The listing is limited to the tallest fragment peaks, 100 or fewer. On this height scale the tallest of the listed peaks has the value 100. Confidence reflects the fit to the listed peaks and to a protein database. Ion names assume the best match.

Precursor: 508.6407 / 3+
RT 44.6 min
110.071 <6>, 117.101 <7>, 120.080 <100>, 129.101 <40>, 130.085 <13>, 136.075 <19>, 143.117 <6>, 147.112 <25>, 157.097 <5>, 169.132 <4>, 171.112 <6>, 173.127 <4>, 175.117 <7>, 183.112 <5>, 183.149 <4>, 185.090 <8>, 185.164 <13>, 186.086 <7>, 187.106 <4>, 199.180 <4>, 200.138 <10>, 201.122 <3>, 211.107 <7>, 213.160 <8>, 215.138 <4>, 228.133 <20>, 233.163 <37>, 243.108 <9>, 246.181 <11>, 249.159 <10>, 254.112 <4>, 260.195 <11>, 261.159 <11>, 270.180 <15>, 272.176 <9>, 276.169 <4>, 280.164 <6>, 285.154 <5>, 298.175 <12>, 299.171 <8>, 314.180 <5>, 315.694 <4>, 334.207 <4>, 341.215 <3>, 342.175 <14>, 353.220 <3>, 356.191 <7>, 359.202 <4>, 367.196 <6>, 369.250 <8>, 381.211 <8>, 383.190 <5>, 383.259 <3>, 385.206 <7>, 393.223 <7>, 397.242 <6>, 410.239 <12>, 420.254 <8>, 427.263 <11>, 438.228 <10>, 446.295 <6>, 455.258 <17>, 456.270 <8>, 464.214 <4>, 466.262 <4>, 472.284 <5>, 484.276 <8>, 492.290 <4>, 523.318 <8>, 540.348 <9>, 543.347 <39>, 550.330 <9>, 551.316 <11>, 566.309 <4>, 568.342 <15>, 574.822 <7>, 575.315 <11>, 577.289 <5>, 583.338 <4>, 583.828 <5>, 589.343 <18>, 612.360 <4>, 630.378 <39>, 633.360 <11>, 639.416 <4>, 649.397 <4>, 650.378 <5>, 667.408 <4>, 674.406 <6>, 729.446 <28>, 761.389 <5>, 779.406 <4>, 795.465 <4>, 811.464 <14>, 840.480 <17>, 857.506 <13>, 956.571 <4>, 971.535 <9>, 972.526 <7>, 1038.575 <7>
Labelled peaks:
* 129.101 = y1-H2O
* 630.378 = y6
* 543.347 = y5
* 729.446 = y7
* 147.112 = y1
* 840.480 = y8-NH3
* 455.258 = b5
* 270.180 = int. GVL
* 568.342 = b6
* 342.175 = int. GQGV
* 857.506 = y8
* 130.085 = y1-NH3
* 298.175 = int. PSL
* 427.263 = a5
* 551.316 = b6-NH3
* 246.181 = y2
* 438.228 = b5-NH3
* 272.176 = y5 2+
* 550.330 = b6-H2O
* 243.108 = int. GQG
* 540.348 = a6
* 369.250 = int. GVLV
* 299.171 = b3
* 420.254 = y8-H2O 2+
* 385.206 = int. SPSL
* 356.191 = b4
* 397.242 = int. PSLV
* 280.164 = int. PSL-H2O
* 171.112 = b2
* 446.295 = y4
* 143.117 = a2
* 650.378 = b7-NH3
* 285.154 = int. QGV
* 649.397 = b7-H2O
* 639.416 = a7
* 315.694 = y6 2+
* 667.408 = b7
* 956.571 = y9
* 795.465 = b8
* 215.138 = y4-NH3 2+
* 341.215 = int. LVQ
Top hit: LGQGVLVQVSPSLVK
Chance of being right: 99%
Modified residues: none
Precursor mass error: -5.2 ppm
Cleavages seen: 12 of 14
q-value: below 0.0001
Protein match: Exosome complex component RRP4 (EXOSC2, Q13868)
Position in protein: 166-180
Precursor neutral mass: 1522.900 Da
Stretches of unproven order: L1-G2, S12-L13
Probably mixed in: LYFKPIGDPVFAR/3 at m/z 508.28, with y1 175.117, y3 393.223, y4 492.290, y5 589.343, y7 761.389

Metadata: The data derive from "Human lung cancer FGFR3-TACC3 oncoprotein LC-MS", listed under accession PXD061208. In terms of species, the sample is from Homo sapiens. Sample conditions: strain: A549; material: cell lysate immunoprecipitate; extract: anti-FLAG immunoprecipitation. Digestion enzyme: trypsin. Run on Orbitrap Exploris 480, fragmented with HCD.